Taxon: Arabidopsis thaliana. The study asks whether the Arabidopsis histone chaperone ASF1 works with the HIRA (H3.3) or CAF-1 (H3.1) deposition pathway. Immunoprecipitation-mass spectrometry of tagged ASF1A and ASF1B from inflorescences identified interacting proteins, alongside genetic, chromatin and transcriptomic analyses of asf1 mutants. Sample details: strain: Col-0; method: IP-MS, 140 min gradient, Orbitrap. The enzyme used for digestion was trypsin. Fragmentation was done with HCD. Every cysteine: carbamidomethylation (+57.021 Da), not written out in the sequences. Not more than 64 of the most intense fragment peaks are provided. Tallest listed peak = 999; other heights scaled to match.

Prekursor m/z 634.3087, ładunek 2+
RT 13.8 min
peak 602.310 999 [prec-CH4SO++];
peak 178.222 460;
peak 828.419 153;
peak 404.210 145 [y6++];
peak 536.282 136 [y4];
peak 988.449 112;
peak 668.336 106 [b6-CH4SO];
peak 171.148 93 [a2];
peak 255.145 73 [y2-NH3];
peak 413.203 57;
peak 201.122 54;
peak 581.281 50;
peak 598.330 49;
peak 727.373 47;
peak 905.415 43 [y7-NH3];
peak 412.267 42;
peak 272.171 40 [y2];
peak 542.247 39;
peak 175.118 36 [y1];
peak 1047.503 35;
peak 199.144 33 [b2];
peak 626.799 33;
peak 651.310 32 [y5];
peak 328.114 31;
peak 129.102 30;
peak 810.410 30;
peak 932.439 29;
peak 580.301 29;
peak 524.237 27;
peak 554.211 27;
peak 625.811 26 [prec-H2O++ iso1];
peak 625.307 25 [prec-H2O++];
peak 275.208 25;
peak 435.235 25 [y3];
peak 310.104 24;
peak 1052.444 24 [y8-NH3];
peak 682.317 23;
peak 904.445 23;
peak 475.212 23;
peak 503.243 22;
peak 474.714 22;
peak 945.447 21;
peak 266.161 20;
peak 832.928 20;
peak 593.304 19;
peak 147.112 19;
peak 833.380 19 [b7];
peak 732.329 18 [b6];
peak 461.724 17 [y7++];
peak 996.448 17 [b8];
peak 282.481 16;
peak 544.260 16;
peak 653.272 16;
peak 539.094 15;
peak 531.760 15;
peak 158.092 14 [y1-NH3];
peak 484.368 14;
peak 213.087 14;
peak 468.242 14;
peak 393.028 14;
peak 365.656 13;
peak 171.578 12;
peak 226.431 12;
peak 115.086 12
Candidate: VVM[Oxidation]DRDTYPR - 99%
Modifications: oxidation on M3; Molecular formula: C53H86N16O18S; Explained intensity: 52%; Bond coverage: 8 of 9; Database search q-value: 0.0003